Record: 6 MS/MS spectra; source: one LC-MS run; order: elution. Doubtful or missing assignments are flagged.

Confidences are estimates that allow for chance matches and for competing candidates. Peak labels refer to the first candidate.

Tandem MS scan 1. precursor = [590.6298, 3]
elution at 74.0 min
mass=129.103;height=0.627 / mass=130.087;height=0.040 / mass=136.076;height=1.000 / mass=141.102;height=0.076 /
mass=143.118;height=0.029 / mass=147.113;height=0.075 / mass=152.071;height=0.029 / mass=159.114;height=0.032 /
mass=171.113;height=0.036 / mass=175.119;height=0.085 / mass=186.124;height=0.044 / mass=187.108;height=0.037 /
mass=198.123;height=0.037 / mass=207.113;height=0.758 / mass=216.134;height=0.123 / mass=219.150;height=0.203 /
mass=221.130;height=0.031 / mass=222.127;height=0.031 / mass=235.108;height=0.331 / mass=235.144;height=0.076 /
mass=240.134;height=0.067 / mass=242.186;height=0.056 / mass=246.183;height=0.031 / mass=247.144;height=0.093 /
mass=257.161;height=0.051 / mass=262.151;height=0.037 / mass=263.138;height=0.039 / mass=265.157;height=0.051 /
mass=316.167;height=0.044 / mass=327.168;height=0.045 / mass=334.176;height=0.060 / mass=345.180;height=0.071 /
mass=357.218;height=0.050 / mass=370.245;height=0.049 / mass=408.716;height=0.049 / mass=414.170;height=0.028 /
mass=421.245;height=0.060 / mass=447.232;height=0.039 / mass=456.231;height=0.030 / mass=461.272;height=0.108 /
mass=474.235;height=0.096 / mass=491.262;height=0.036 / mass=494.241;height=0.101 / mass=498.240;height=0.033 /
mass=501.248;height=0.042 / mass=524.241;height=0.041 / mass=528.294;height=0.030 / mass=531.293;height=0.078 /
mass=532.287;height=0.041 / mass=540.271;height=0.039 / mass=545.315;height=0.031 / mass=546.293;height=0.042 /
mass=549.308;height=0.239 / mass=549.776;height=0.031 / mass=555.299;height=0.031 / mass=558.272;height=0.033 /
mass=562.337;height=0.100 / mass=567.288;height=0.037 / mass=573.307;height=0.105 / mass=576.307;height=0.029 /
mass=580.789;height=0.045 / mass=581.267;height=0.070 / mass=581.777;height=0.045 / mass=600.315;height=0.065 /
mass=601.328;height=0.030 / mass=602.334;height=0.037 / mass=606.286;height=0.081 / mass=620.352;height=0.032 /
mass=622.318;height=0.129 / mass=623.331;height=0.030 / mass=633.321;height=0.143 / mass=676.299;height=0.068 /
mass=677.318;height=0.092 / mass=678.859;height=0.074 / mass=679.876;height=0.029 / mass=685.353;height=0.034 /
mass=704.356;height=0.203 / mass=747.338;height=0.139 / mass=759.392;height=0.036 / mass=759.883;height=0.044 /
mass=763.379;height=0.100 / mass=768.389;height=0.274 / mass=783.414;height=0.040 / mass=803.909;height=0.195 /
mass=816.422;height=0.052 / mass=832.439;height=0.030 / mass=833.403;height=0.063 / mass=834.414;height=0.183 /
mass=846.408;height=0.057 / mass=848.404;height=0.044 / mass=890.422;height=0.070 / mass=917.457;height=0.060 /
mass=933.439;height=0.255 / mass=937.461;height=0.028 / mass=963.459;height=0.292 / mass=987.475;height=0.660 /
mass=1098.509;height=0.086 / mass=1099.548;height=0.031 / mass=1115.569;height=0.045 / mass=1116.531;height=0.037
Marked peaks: nothing assigned
Ranking: none found

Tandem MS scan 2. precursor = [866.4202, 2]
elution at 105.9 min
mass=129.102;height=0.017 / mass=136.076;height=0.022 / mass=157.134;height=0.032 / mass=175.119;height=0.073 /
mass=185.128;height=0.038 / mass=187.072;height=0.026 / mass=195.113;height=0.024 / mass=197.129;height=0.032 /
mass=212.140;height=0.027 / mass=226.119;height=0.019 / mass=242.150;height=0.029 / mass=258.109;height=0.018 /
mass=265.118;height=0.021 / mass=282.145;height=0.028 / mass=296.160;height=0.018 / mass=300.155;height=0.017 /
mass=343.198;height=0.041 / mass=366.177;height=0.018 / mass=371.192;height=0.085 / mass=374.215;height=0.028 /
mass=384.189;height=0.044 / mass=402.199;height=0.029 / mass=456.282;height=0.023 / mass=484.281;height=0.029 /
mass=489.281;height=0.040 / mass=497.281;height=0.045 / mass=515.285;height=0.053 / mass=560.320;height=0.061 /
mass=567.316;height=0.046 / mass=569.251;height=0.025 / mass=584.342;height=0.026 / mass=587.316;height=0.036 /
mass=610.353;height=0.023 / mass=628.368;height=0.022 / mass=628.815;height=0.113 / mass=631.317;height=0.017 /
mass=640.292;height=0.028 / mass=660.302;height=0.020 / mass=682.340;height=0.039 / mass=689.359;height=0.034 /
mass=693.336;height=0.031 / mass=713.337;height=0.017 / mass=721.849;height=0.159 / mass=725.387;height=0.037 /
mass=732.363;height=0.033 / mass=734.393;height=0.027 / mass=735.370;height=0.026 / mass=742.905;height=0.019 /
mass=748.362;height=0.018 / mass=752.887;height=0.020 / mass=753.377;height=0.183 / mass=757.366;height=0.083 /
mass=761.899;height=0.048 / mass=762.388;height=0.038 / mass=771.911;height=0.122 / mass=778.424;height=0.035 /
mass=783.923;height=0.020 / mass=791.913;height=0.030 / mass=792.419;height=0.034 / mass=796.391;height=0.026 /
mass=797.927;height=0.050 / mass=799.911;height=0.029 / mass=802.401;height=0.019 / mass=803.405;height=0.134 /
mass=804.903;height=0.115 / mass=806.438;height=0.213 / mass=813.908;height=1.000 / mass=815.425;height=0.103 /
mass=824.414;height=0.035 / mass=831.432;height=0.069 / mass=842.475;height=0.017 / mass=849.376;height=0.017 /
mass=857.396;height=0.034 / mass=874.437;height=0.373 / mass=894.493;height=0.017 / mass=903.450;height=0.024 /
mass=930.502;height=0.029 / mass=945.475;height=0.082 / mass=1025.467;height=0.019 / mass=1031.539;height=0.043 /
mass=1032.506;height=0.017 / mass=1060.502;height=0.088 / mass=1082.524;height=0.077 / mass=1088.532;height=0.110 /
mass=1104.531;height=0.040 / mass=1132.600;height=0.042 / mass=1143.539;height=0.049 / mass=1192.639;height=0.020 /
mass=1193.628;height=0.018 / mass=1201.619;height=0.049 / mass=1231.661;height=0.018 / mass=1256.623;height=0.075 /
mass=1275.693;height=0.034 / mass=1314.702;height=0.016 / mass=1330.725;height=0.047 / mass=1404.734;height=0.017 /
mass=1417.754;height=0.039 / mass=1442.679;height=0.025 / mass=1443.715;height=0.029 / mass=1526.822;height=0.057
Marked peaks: 157.134 a2 | 175.119 y1 | 185.128 b2 | 242.150 b3 | 258.109 int AGE | 282.145 int GEL-H2O | 300.155 int GEL | 343.198 a4 | 371.192 b4 | 456.282 a5 | 484.281 b5 | 489.281 y5 | 560.320 y6 | 689.359 y7 | 803.405 y8 | 874.437 y9 | 945.475 y10 | 1025.467 b10-H2O | 1060.502 y11
Ranking:
  LAGELM(cam)DAANEAGSAVR, probability 0.75
  anything else, probability 0.25

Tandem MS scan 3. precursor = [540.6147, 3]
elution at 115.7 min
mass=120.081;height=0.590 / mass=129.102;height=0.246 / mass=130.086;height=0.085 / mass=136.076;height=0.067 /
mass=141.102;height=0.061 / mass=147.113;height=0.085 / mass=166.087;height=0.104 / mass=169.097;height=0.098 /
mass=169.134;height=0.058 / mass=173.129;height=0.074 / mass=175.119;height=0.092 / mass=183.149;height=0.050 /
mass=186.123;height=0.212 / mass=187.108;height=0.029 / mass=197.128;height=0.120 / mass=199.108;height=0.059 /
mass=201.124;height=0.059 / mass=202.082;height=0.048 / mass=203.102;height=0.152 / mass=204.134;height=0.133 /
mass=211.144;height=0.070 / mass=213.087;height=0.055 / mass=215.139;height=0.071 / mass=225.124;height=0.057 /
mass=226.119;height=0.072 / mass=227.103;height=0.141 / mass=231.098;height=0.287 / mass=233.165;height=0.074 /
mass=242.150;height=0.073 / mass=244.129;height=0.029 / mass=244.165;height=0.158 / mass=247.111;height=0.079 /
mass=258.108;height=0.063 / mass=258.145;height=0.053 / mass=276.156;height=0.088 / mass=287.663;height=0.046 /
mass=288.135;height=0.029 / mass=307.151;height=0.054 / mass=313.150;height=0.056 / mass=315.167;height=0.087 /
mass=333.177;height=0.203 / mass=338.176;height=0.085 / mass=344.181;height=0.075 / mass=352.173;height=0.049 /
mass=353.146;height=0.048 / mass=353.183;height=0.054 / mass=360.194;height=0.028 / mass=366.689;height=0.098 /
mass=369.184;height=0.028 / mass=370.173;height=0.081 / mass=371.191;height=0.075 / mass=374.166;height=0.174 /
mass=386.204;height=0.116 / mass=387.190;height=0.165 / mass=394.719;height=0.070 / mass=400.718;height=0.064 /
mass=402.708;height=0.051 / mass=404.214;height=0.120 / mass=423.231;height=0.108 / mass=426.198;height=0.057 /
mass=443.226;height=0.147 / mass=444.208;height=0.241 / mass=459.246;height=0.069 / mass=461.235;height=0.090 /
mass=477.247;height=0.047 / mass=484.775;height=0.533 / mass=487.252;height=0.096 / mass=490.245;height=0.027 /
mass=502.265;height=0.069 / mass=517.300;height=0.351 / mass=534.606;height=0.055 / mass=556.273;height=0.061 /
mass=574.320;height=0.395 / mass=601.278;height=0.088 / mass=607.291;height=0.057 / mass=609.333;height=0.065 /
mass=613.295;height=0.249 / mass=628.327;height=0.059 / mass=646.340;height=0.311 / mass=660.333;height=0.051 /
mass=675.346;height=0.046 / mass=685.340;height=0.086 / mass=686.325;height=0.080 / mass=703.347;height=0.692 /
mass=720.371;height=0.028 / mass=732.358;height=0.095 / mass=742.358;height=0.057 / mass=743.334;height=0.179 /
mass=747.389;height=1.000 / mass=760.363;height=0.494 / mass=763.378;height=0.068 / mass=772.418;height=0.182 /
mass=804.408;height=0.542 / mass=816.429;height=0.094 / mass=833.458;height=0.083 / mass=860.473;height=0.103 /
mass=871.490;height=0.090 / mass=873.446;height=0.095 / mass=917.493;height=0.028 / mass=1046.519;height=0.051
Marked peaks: 120.081 F immonium | 129.102 y1-H2O | 130.086 y1-NH3 | 147.113 y1 | 202.082 b2 | 258.145 y2-H2O | 276.156 y2 | 307.151 b5^2 | 344.181 int ITE | 353.183 int EIQ-H2O | 369.184 b3-H2O | 370.173 b3-NH3 | 371.191 int EIQ | 386.204 y3-H2O | 387.190 y3-NH3 | 404.214 y3 | 487.252 int PEFI | 517.300 y4 | 534.606 prec-H2O^3 | 613.295 b5 | 628.327 y5-H2O | 646.340 y5 | 742.358 b6-H2O | 743.334 b6-NH3 | 747.389 y6 | 760.363 b6 | 860.473 y7 | 873.446 b7
Ranking:
  SNK(cam)PEFITEIQEK, probability 0.55
  (cam)-SNKPEFITEIQEK, probability 0.10
  SNKPE(cam)FITEIQEK, probability 0.10
  anything else, probability 0.25
Same sequence; the site is what is uncertain.

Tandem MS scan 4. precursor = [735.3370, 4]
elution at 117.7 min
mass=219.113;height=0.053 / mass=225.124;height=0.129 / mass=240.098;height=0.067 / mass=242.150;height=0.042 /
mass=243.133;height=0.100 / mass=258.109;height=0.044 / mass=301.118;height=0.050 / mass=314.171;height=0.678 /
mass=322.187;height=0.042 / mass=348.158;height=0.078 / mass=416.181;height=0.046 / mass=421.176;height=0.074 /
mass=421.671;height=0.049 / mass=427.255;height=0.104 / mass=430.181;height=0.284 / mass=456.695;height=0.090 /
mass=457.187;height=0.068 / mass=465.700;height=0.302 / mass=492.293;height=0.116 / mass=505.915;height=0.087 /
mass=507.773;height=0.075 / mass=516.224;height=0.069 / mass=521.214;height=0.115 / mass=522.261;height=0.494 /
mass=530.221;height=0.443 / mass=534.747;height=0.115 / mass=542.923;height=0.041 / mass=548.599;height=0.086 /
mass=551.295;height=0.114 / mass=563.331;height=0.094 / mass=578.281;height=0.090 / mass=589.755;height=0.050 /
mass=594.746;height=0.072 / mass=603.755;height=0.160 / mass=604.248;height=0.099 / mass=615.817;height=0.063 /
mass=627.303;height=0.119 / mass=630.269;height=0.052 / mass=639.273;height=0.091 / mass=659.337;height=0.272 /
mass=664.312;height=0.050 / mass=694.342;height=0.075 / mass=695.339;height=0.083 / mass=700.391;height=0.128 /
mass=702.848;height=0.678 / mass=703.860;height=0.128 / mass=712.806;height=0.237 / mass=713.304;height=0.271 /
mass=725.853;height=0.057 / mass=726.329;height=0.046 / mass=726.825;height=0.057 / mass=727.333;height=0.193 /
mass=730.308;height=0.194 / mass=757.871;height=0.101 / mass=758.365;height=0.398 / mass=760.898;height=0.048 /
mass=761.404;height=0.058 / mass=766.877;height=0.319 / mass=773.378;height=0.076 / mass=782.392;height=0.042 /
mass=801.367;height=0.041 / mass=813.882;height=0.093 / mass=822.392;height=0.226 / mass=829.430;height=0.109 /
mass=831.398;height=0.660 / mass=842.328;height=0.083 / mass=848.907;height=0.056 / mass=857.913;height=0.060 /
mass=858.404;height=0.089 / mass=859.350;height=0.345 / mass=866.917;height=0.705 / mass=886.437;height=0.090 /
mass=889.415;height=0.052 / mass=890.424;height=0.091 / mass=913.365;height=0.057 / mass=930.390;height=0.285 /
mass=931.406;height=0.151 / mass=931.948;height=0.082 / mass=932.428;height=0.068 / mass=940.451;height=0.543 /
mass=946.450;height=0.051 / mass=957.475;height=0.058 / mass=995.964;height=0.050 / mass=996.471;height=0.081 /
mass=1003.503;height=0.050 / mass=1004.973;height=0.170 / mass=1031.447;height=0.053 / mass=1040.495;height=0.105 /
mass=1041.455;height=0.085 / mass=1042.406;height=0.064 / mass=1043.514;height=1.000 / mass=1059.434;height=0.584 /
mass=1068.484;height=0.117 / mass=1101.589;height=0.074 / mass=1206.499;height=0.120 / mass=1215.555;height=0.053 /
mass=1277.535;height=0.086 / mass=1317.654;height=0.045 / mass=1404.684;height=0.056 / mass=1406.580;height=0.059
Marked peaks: 219.113 int FA | 240.098 int EQ-H2O | 242.150 int AGL | 258.109 int EQ | 322.187 y2 | 348.158 int AEF | 421.176 b8-H2O^2 | 421.671 b8-NH3^2 | 430.181 b8^2 | 456.695 b9-H2O^2 | 457.187 b9-NH3^2 | 465.700 b9^2 | 492.293 y4 | 507.773 y8^2 | 521.214 b10-H2O^2 | 530.221 b10^2 | 551.295 y9^2 | 563.331 y5 | 578.281 y15^3 | 594.746 b11-H2O^2 | 603.755 b11^2 | 615.817 y10^2 | 627.303 y16^3 | 630.269 b12-H2O^2 | 639.273 b12^2 | 659.337 y11^2 | 694.342 y12-NH3^2 | 700.391 y6 | 702.848 y12^2 | 730.308 b7 | 757.871 y13-H2O^2 | 758.365 y13-NH3^2 | 766.877 y13^2 | 822.392 y14-H2O^2 | 829.430 y7 | 831.398 y14^2 | 842.328 b8-NH3 | 857.913 y15-H2O^2 | 858.404 y15-NH3^2 | 859.350 b8 | 866.917 y15^2 | 913.365 b9-NH3 | 930.390 b9 | 931.948 y16-NH3^2 | 940.451 y16^2 | 995.964 y17-H2O^2 | 996.471 y17-NH3^2 | 1004.973 y17^2 | 1040.495 y18^2 | 1042.406 b10-NH3 | 1059.434 b10 | 1101.589 y9 | 1206.499 b11 | 1277.535 b12 | 1317.654 y11 | 1404.684 y12 | 1406.580 b13
Ranking:
  QDRDSGAEAEFAEQSSESK(cam)EHAGLFR, probability 0.70
  anything else, probability 0.30

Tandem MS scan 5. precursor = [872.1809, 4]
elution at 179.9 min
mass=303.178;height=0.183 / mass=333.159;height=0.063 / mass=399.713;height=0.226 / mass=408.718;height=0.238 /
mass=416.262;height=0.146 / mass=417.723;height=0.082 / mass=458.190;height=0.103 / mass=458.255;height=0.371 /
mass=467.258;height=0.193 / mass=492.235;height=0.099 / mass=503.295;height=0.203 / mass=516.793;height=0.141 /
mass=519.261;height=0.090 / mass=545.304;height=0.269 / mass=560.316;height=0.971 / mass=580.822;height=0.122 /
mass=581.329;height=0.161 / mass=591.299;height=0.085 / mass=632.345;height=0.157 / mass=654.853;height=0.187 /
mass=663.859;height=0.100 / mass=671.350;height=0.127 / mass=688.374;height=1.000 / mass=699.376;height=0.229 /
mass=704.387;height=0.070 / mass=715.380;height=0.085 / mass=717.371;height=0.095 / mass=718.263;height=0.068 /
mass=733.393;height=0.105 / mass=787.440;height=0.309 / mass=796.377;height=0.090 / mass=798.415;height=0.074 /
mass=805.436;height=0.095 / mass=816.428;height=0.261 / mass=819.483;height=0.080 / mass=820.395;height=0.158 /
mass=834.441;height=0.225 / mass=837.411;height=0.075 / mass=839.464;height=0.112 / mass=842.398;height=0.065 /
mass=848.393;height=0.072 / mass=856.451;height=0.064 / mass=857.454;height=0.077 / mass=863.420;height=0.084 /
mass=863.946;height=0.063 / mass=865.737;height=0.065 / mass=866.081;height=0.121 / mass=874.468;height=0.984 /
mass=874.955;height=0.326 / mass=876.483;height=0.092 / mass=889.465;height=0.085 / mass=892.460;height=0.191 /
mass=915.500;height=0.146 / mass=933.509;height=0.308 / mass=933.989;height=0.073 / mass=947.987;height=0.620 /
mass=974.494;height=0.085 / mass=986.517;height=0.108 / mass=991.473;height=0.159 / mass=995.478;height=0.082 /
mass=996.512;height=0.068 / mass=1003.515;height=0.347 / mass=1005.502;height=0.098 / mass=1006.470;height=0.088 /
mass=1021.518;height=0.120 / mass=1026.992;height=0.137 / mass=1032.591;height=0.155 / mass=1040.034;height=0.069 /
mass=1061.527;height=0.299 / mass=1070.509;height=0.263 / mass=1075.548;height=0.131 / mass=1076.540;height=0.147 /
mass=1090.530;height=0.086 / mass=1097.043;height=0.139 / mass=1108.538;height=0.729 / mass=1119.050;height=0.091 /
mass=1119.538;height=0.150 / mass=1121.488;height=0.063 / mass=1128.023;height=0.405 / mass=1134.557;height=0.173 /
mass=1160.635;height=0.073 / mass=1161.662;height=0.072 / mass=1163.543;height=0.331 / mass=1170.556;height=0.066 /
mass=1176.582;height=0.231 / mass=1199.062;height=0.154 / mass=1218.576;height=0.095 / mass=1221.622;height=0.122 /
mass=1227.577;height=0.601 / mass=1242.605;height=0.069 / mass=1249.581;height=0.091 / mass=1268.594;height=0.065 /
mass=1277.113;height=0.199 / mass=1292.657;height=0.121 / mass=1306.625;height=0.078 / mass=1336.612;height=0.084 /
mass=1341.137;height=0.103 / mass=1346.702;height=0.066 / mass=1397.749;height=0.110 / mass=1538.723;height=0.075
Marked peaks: 303.178 y2 | 333.159 b2 | 408.718 b7-H2O^2 | 416.262 y3 | 417.723 b7^2 | 458.190 int PSASD | 458.255 b8-H2O^2 | 467.258 b8^2 | 503.295 y4 | 516.793 b9^2 | 519.261 b4 | 545.304 b10^2 | 560.316 y5 | 580.822 b11^2 | 581.329 b11^2 M+1 | 632.345 b5 | 671.350 y6-NH3 | 688.374 y6 | 715.380 b6-H2O | 717.371 b14^2 | 733.393 b6 | 787.440 y7 | 796.377 y15^2 | 816.428 b7-H2O | 834.441 b7 | 857.454 y8-NH3 | 874.468 y8 | 915.500 b8-H2O | 933.509 b8 | 947.987 b18^2 | 991.473 y18^2 | 996.512 b19^2 | 1003.515 y9 | 1026.992 y19^2 | 1040.034 b20^2 | 1070.509 y20^2 | 1075.548 b21^2 | 1128.023 y21^2 | 1134.557 y10 | 1160.635 b11 | 1163.543 y22^2 | 1176.582 b23^2 | 1199.062 y23^2 | 1218.576 y24-H2O^2 | 1227.577 y24^2 | 1249.581 y11 | 1268.594 y25-NH3^2 | 1277.113 y25^2 | 1306.625 b25^2 | 1336.612 y12 | 1341.137 b26-H2O^2 | 1346.702 b13
Ranking:
  M(ox)K(cam)SVITTVVGAADSASRFPSASDMESVQGSIQR, probability 0.70
  anything else, probability 0.30

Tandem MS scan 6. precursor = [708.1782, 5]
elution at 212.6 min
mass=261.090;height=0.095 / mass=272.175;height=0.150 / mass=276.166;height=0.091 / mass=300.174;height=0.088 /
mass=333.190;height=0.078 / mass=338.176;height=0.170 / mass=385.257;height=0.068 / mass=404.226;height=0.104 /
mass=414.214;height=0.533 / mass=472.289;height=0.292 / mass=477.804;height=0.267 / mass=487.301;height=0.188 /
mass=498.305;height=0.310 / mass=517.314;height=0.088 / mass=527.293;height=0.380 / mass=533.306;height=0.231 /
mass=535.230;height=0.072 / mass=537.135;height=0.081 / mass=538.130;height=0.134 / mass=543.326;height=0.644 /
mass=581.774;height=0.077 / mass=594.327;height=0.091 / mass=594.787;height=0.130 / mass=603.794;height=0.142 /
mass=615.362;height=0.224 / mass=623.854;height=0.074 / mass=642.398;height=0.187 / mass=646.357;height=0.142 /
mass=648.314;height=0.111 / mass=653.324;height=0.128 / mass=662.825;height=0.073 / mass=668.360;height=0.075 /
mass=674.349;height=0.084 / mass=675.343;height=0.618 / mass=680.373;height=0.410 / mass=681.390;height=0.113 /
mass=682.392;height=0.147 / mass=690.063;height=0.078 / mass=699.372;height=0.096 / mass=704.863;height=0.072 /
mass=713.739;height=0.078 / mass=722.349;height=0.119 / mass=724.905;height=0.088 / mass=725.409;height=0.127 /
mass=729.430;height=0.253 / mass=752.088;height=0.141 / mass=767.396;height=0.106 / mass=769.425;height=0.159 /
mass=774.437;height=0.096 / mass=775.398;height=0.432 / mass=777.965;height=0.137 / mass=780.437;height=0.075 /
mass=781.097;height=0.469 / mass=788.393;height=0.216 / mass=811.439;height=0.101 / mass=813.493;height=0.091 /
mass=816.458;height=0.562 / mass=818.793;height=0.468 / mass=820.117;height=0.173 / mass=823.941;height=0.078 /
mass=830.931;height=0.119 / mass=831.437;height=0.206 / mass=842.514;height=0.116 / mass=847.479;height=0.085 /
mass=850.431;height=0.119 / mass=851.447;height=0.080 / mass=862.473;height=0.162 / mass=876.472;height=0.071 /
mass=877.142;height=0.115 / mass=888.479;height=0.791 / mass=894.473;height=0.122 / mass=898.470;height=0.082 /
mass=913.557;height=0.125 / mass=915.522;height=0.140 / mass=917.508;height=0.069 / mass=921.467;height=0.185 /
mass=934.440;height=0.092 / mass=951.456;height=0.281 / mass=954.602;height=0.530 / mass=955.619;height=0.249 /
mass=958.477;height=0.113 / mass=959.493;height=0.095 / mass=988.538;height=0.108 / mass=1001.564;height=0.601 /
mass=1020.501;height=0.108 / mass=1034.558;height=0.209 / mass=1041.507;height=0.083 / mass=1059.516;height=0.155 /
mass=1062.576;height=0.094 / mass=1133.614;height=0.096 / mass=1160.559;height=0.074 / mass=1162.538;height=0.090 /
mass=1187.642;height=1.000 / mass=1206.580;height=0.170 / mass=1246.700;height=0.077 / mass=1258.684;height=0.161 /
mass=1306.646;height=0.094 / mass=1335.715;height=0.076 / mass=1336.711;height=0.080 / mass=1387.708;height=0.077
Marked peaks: 300.174 y6-NH3^2 | 477.804 y9^2 | 646.357 a6 | 674.349 b6 | 690.063 y20^3 | 713.739 y21^3 | 729.430 y14^2 | 752.088 y22^3 | 777.965 y15^2 | 781.097 y23^3 | 788.393 b7 | 813.493 y16^2 | 818.793 y24^3 | 862.473 y25^3 | 934.440 b8-NH3 | 951.456 b8 | 954.602 y9 | 1387.708 b26-H2O^2
Ranking:
  VVQEAFNYMLSDAAQDKAPSLGFVPLKGDILAK isolated at M+1, probability 0.90
Chemical formula: C161H255N39O48S
Calculated monoisotopic mass: 3534.8432 Da

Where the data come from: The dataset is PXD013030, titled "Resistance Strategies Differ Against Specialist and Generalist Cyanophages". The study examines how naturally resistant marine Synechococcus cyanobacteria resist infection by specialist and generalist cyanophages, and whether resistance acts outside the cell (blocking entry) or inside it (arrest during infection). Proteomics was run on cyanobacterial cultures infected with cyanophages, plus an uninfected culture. Proteins extracted in 2% SDC with sonication, reduced, alkylated and digested twice with trypsin, desalted on C18 tips; label-free reverse-phase nanoLC (180 min gradient) on a Q Exactive Plus, positive mode, top-10 HCD. The sample: organism: Synechococcus; treatment: cyanophage infection. Protein digestion was performed with trypsin. Tandem mass spectra were obtained by HCD.